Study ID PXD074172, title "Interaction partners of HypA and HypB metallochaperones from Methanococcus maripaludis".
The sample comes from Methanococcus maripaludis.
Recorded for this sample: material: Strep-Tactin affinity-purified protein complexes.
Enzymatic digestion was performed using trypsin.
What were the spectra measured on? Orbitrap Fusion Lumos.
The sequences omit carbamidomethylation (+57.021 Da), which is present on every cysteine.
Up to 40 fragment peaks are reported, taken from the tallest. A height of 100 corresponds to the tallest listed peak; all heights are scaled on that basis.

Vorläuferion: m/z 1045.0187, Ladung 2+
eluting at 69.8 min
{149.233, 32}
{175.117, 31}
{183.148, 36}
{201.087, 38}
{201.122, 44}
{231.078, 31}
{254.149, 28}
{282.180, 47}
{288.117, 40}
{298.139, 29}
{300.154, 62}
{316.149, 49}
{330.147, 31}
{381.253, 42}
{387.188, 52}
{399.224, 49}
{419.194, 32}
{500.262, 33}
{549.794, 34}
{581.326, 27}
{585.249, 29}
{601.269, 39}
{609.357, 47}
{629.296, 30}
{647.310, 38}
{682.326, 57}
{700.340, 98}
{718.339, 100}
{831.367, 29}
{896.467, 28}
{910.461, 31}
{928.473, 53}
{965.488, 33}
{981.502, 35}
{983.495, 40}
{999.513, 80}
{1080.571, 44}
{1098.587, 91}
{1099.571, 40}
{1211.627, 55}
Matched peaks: 201.087 = b2, 300.154 = b3, 399.224 = b4, 647.310 = b6, 718.339 = b7, 928.473 = b9, 999.513 = b10, 1098.587 = b11, 629.296 = b6-H2O, 700.340 = b7-H2O, 910.461 = b9-H2O, 981.502 = b10-H2O, 1080.571 = b11-H2O, 201.122 = SL internal, 282.180 = API internal, 288.117 = SEA internal, 298.139 = LDS-H2O internal, 316.149 = LDS internal, 387.188 = ASLD internal, 419.194 = VM[Oxidation]TA internal, 609.357 = PIAVLD internal
Ranking:
1. EAVVM[Oxidation]TAPIAVLDSEASLDAA: highly likely, 90%
Modified residues: oxidation on M5; Elemental formula: C89H149N21O34S; Monoisotopic mass: 2088.0297 Da; Precursor mass error: -3.3 ppm; Matched intensity: 62%; Backbone bonds with an ion: 8 of 20; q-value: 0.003; Termini: one end was not made by the enzyme; Order not shown by the fragments: E1-A2, M5-T6, P8-I9, L12-A21